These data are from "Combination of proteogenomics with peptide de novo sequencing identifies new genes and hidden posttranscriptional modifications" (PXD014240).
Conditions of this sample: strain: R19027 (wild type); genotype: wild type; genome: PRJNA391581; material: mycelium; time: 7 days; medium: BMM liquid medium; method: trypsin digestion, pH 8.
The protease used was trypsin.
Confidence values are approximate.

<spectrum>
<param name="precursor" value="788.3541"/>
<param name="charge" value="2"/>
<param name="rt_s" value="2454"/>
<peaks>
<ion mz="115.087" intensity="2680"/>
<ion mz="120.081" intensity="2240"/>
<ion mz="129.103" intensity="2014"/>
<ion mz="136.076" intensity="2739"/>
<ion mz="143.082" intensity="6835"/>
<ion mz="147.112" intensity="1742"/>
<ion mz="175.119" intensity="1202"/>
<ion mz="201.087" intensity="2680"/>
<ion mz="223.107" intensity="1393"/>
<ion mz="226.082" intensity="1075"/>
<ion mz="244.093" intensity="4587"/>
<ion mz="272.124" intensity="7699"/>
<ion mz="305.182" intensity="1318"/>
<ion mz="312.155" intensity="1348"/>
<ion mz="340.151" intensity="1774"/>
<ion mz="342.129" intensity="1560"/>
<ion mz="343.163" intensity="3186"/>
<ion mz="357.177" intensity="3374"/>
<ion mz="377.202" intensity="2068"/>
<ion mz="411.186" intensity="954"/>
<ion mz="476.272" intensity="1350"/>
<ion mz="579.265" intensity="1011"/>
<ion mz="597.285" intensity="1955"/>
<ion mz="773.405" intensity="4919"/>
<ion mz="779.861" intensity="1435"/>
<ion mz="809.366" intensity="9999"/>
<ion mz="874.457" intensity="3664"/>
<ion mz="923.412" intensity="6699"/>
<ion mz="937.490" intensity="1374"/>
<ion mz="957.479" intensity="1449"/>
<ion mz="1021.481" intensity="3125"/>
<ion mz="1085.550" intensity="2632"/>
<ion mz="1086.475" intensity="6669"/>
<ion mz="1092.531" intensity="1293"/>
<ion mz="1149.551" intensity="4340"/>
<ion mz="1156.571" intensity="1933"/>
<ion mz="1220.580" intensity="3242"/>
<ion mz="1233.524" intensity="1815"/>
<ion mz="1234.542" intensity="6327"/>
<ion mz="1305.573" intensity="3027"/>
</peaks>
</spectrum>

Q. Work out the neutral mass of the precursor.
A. (m/z − 1.00728) × 2 = 1574.694 Da.

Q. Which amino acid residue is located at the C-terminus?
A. The residue is lysine (K).

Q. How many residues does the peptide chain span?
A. 14 residues.

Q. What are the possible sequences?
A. AAEAFYNPDEYASK (99%)

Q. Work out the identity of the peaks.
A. a2 115.087 | imm. F 120.081 | y1-H2O 129.103 | imm. Y 136.076 | b2 143.082 | y1 147.112 | internal-AE 201.087 | b3 272.124 | y3 305.182 | internal-PDE 342.129 | b4 343.163 | y5 597.285 | y7 809.366 | y8 923.412 | y9 1086.475

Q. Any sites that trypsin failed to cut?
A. Zero.